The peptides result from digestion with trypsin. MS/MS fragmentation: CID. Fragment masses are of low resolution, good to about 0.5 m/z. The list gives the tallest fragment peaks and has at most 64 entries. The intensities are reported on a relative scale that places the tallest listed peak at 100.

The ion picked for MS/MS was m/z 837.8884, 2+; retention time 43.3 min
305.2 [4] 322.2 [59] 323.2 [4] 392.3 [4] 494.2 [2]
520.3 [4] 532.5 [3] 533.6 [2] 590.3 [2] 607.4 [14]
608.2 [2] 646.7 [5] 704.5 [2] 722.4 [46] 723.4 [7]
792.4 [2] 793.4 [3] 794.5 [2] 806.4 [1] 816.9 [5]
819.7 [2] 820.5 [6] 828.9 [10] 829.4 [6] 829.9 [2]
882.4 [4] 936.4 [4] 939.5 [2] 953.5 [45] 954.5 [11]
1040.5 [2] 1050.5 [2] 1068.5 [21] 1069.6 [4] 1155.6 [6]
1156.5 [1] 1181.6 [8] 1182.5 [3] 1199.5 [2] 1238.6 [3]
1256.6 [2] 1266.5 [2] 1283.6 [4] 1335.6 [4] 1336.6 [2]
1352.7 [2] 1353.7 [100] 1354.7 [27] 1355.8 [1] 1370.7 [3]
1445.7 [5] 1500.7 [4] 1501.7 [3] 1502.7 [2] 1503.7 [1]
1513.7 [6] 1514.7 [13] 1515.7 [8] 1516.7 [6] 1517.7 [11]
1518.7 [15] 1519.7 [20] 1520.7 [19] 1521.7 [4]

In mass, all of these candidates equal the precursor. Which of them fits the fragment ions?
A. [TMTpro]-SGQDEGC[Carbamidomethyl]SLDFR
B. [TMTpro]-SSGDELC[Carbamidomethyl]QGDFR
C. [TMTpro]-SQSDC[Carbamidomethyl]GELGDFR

Option C: [TMTpro]-SQSDC[Carbamidomethyl]GELGDFR. Totals of matched b and y ions: 6 for A, 8 for B and 17 for C.

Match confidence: almost certain
Peak labels: [(1353.7, "b10"), (322.2, "y2"), (722.4, "b4"), (953.5, "y8"), (1354.7, "b10 13C"), (1068.5, "y9 or b7"), (607.4, "y5 or b3"), (954.5, "y8 13C"), (828.9, "parent-H2O^2"), (1181.6, "b8"), (723.4, "b4 13C"), (1155.6, "y10"), (936.4, "y8-NH3"), (392.3, "b1"), (1500.7, "b11"), (305.2, "y2-NH3"), (882.4, "b5"), (1283.6, "y11"), (1335.6, "b10-H2O"), (520.3, "b2"), (793.4, "y7"), (1501.7, "b11 13C"), (1182.5, "b8 13C"), (1238.6, "b9"), (1266.5, "y11-NH3"), (939.5, "b6"), (1040.5, "a7"), (794.5, "y7 13C"), (704.5, "b4-H2O"), (494.2, "y4"), (1156.5, "y10 13C")]